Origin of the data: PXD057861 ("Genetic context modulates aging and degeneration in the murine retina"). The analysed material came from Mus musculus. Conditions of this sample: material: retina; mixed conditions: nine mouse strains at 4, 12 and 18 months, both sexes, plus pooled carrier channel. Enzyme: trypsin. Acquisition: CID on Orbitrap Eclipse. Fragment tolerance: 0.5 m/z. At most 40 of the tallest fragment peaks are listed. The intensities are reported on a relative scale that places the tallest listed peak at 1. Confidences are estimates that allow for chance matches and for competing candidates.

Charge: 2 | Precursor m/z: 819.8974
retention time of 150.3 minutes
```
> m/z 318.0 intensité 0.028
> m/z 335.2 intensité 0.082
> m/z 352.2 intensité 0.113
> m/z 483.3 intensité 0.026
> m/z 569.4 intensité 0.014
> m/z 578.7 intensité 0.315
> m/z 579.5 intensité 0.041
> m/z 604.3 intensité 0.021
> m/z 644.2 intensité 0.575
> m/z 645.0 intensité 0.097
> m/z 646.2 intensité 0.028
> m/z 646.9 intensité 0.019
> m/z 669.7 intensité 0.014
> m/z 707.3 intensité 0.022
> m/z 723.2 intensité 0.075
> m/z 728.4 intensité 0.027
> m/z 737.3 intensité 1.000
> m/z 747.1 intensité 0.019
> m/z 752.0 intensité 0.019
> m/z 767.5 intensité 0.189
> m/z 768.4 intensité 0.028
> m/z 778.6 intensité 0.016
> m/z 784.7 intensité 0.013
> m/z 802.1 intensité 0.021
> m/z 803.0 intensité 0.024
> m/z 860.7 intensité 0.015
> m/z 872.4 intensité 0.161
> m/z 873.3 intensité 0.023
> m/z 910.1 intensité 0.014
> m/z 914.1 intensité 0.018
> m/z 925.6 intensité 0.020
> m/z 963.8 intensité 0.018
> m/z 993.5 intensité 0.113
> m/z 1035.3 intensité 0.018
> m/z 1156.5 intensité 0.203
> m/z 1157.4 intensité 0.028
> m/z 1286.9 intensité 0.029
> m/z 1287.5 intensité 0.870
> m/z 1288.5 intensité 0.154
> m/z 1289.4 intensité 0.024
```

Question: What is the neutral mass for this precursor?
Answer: 1637.780 Da, from (m/z − 1.00728) × 2.

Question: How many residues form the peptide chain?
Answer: It contains 10 residues.

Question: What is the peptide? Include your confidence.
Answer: (tmtpro)-LADYPEYMWF 99%

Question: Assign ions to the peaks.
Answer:
y2-NH3	335.2
y2	352.2
y3	483.3
b3	604.3
b4	767.5
b4+i	768.4
y6	872.4
y6+i	873.3
b6	993.5
b7	1156.5
b7+i	1157.4
b8	1287.5
b8+i	1288.5

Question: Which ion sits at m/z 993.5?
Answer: m/z 993.5: b6, the first 6 residues (LADYPE), charge 1+.